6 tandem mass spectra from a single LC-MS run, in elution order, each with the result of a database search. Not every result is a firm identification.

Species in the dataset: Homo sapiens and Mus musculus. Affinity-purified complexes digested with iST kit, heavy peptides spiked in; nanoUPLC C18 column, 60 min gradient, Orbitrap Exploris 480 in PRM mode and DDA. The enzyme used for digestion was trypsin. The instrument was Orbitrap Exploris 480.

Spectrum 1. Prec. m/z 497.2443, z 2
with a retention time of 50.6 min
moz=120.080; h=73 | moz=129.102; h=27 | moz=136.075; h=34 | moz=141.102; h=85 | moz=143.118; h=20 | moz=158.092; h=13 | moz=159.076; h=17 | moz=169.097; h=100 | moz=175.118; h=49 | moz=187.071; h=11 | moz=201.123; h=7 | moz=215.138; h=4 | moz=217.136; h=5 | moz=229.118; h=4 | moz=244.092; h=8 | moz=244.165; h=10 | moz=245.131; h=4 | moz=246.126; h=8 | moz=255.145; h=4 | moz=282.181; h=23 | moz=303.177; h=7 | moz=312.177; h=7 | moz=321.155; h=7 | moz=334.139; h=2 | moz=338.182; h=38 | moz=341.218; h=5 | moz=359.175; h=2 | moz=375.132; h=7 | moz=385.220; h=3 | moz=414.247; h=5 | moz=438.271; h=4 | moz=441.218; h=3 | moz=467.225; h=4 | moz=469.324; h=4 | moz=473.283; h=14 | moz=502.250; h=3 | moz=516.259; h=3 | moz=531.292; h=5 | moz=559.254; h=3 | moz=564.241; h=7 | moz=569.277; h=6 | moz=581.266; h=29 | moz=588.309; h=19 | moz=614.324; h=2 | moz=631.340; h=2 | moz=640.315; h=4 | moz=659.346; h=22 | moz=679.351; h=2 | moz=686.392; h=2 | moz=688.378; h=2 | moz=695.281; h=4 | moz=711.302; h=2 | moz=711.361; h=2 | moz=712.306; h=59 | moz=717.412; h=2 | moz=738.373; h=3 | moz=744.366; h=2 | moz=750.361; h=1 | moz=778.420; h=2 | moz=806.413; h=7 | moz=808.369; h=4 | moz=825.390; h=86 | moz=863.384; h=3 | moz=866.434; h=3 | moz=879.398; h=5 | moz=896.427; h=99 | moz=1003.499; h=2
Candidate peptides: {"PALMNEYR": "99%"}
Calculated mass: 992.4750 Da
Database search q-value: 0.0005
Neutral mass: 992.474 Da
Residues the ladder does not order: none
Identified fragments: {"Y immonium": 136.075, "a2": 141.102, "y1-NH3": 158.092, "b2": 169.097, "y1": 175.118, "LM-CO internal": 217.136, "NE internal": 244.092, "LM internal": 245.131, "b3": 282.181, "y2-NH3": 321.155, "y2": 338.182, "LMN internal": 359.175, "MNE internal": 375.132, "y3": 467.225, "y4-NH3": 564.241, "y4": 581.266, "y5-NH3": 695.281, "y5": 712.306, "y6-NH3": 808.369, "y6": 825.390, "y7-NH3": 879.398, "y7": 896.427}

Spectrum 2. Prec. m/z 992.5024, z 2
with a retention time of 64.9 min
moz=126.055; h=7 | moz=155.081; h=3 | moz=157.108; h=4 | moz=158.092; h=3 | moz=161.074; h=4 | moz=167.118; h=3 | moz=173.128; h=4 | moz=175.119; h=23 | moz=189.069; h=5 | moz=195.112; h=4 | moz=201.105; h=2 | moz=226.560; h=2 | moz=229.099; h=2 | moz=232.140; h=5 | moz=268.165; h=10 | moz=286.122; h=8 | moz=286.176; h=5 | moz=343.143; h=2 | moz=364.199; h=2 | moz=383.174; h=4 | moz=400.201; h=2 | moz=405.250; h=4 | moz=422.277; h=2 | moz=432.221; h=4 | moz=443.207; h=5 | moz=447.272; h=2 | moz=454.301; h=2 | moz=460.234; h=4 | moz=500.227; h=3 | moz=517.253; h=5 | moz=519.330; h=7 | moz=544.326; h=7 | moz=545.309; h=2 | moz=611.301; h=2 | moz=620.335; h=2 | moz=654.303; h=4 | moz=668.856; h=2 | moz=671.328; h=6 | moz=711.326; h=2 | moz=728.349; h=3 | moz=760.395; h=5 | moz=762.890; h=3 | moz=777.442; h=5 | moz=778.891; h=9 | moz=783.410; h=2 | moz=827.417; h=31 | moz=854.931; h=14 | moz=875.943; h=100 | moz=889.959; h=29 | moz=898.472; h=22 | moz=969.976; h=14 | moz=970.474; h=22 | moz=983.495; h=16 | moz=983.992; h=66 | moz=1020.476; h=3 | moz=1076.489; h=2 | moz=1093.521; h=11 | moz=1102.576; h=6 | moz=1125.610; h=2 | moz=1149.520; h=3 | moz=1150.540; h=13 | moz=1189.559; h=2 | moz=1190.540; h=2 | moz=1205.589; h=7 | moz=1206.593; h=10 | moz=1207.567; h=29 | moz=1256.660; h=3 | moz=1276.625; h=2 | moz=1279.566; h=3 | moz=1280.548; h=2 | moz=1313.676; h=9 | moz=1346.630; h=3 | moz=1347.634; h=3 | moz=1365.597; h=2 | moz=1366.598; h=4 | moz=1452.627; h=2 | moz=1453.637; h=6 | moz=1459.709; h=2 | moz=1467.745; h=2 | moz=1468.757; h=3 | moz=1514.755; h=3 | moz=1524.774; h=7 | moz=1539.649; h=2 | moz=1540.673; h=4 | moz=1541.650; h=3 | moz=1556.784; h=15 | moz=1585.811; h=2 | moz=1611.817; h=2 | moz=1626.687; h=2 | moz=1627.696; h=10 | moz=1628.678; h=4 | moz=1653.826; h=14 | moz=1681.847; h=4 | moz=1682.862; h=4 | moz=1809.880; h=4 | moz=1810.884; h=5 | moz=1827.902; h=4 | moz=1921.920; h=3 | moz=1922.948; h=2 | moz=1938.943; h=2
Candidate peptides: {"GMPPPLR(me2)GGPGGPGGPGGPMGR": "65%"}
Neutral mass: 1982.990 Da
Identified fragments: {"GP internal": 155.081, "y1-H2O": 157.108, "y1-NH3": 158.092, "a2": 161.074, "PP-CO internal": 167.118, "y1": 175.119, "b2": 189.069, "PP internal": 195.112, "MP-CO internal": 201.105, "MP internal": 229.099, "y2": 232.140, "b3": 286.122, "GGPM internal": 343.143, "b4": 383.174, "PPPL internal": 405.250, "y4-NH3": 443.207, "y4": 460.234, "y5-NH3": 500.227, "y5": 517.253, "y7-NH3": 654.303, "y7": 671.328, "y8-NH3": 711.326, "y8": 728.349, "b18(2+)": 762.890, "b7": 777.442, "y20-NH3(2+)": 889.959, "y20(2+)": 898.472, "precursor-H2O(2+)": 983.495, "precursor-NH3(2+)": 983.992, "y13-NH3": 1076.489, "y13": 1093.521, "b12": 1102.576, "y14": 1150.540, "y15-NH3": 1190.540, "y15": 1207.567, "b14": 1256.660, "b15": 1313.676, "b17": 1467.745, "b17 13C": 1468.757, "b18": 1524.774, "y19-NH3": 1681.847, "y19-NH3 13C": 1682.862, "b21": 1809.880, "b21 13C": 1810.884}

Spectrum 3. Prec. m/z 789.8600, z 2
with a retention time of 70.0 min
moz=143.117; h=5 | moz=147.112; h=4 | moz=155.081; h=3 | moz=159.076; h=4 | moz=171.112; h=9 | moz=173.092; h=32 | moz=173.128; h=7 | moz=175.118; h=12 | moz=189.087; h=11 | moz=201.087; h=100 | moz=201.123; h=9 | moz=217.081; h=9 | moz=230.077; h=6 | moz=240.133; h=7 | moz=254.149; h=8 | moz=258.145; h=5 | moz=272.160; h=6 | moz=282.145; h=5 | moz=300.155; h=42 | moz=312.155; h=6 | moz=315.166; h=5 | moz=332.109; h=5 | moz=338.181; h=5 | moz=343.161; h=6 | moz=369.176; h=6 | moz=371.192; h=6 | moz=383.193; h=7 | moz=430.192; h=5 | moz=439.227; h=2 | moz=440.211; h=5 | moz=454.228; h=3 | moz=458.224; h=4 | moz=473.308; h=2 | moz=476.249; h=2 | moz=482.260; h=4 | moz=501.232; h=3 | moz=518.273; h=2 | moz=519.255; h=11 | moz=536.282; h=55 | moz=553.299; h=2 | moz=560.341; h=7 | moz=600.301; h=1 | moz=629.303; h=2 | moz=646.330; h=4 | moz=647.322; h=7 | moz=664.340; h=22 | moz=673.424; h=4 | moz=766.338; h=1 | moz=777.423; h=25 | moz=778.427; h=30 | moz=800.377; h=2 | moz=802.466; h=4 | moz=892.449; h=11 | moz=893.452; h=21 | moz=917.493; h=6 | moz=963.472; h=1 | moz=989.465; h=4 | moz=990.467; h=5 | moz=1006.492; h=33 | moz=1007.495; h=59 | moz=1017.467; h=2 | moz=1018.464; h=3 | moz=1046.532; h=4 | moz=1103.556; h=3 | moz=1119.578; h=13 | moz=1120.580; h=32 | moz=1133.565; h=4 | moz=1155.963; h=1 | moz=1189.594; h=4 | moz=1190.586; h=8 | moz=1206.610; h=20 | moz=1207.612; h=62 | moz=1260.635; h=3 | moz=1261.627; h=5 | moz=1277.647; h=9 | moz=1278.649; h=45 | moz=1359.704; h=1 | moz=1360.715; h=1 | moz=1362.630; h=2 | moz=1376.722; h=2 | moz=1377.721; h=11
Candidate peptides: {"SEDNSEDEISNLVK": "90%"}
Calculated mass: 1577.7057 Da
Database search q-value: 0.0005
Neutral mass: 1577.705 Da
Residues the ladder does not order: S1-E2, N11-V13
Identified fragments: {"y1": 147.112, "a2": 189.087, "b2": 217.081, "b3": 332.109, "y4": 473.308, "y5": 560.341, "y6": 673.424, "y7": 802.466, "y8": 917.493, "y9": 1046.532, "y10": 1133.565, "y12": 1362.630}

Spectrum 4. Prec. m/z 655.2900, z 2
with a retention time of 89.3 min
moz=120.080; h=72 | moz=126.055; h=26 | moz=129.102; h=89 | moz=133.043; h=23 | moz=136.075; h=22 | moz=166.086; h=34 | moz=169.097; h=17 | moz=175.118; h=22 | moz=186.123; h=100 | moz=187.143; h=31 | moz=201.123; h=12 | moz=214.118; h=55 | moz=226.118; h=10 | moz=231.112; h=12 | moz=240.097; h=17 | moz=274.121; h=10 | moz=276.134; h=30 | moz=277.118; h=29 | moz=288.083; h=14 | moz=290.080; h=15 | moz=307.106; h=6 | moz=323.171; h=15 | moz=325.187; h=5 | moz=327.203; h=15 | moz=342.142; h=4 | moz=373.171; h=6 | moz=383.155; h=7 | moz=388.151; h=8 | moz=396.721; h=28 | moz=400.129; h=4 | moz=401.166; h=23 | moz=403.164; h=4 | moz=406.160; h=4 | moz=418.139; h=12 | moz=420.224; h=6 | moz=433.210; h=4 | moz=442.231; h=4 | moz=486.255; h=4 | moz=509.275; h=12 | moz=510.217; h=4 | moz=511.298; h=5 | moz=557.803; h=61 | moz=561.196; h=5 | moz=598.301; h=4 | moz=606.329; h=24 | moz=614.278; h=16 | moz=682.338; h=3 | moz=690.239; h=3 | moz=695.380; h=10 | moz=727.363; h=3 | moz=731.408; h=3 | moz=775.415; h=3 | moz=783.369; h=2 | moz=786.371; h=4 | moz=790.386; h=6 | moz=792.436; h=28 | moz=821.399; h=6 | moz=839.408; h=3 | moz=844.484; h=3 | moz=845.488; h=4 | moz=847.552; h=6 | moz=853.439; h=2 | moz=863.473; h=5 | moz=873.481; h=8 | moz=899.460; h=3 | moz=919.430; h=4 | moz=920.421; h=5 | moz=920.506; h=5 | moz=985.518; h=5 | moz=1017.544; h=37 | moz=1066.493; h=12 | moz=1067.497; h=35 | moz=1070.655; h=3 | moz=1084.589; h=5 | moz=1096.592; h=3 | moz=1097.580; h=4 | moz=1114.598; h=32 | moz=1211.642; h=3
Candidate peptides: {"NVIDGDLC(cam)EQF": "99%"}
Calculated mass: 1308.5656 Da
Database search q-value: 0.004
Neutral mass: 1308.565 Da
Residues the ladder does not order: N1-V2, G5-D6, C8-Q10
Identified fragments: {"F immonium": 120.080, "C(cam) immonium": 133.043, "y1": 166.086, "a2": 186.123, "b2": 214.118, "y2-H2O": 276.134, "y2-NH3": 277.118, "DGD internal": 288.083, "b3": 327.203, "C(cam)EQ-H2O internal": 400.129, "IDGD internal": 401.166, "LC(cam)E internal": 403.164, "y3-NH3": 406.160, "C(cam)EQ internal": 418.139, "b4": 442.231, "b6": 614.278, "b7": 727.363}

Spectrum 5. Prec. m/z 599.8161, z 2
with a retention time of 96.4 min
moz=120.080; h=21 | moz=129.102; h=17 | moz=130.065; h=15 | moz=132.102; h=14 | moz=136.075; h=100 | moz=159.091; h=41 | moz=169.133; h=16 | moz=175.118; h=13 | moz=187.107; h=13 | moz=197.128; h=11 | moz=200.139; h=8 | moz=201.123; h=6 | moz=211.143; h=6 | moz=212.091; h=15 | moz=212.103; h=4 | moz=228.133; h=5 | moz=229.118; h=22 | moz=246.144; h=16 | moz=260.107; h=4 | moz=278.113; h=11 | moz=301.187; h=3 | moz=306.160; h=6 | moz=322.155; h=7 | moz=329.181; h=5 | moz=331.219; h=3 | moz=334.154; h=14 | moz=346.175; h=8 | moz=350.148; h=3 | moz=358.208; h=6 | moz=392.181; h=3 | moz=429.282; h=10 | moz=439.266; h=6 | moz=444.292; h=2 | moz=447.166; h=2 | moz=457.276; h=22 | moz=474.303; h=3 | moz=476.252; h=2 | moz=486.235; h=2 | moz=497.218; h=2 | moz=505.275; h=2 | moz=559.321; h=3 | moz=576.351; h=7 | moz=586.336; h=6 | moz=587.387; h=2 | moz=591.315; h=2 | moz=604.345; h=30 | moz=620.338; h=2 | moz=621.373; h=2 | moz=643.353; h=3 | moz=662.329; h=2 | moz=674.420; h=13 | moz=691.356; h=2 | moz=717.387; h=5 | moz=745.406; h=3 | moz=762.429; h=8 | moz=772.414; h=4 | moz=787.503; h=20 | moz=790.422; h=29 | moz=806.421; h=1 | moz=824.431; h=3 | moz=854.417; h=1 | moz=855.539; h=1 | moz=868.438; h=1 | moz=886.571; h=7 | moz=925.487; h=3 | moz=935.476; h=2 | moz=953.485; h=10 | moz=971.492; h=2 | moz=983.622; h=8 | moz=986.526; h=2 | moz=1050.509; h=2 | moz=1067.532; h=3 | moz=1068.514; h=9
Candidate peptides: {"KGTAVFWYNL": "99%"}
Calculated mass: 1197.6182 Da
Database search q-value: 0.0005
Neutral mass: 1197.618 Da
Residues the ladder does not order: K1-A4
Identified fragments: {"F immonium": 120.080, "y1": 132.102, "Y immonium": 136.075, "W immonium": 159.091, "y2-H2O": 228.133, "y2-NH3": 229.118, "y2": 246.144, "YN internal": 278.113, "FW-CO internal": 306.160, "WY-CO internal": 322.155, "GTAV internal": 329.181, "FW internal": 334.154, "WY internal": 350.148, "b4": 358.208, "y3-NH3": 392.181, "a5": 429.282, "b5-H2O": 439.266, "b5": 457.276, "FWY internal": 497.218, "a6": 576.351, "b6-H2O": 586.336, "b6": 604.345, "a7": 762.429, "b7-H2O": 772.414, "b7": 790.422, "a8": 925.487, "b8-H2O": 935.476, "b8": 953.485, "b9-NH3": 1050.509, "b9": 1067.532}

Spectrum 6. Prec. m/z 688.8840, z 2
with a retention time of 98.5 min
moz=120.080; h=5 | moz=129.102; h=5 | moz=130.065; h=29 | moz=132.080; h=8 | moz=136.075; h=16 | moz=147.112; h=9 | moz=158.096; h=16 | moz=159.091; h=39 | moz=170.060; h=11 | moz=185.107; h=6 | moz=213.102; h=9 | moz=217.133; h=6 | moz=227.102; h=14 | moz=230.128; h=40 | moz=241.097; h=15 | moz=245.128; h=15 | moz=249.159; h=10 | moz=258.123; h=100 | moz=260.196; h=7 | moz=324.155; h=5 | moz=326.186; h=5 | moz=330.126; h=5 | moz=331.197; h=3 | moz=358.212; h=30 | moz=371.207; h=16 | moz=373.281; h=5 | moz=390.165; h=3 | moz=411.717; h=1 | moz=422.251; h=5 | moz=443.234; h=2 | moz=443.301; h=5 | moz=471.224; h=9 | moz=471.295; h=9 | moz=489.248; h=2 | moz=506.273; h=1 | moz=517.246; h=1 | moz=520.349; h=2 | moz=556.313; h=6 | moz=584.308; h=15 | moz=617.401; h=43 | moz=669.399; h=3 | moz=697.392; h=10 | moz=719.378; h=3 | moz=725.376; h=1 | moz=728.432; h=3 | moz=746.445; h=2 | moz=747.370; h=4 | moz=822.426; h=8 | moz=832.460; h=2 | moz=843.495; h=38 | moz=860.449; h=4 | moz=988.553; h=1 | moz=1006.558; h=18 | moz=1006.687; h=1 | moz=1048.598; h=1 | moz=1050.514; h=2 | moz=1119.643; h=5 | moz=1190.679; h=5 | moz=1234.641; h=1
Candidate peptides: {"WAIYPEPFLIK": "99%"}
Calculated mass: 1375.7540 Da
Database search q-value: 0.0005
Neutral mass: 1375.753 Da
Residues the ladder does not order: none
Identified fragments: {"F immonium": 120.080, "y1-H2O": 129.102, "Y immonium": 136.075, "y1": 147.112, "W immonium": 159.091, "PF-CO internal": 217.133, "PE internal": 227.102, "a2": 230.128, "PF internal": 245.128, "b2": 258.123, "y2": 260.196, "PEP internal": 324.155, "PFL internal": 358.212, "b3": 371.207, "y3": 373.281, "YPE internal": 390.165, "y7(2+)": 422.251, "PEPF internal": 471.224, "PFLI internal": 471.295, "y4": 520.349, "PEPFL internal": 584.308, "y5": 617.401, "PEPFLI internal": 697.392, "y6-H2O": 728.432, "y6": 746.445, "y7": 843.495, "y8-H2O": 988.553, "y8": 1006.558, "y9": 1119.643, "y10": 1190.679}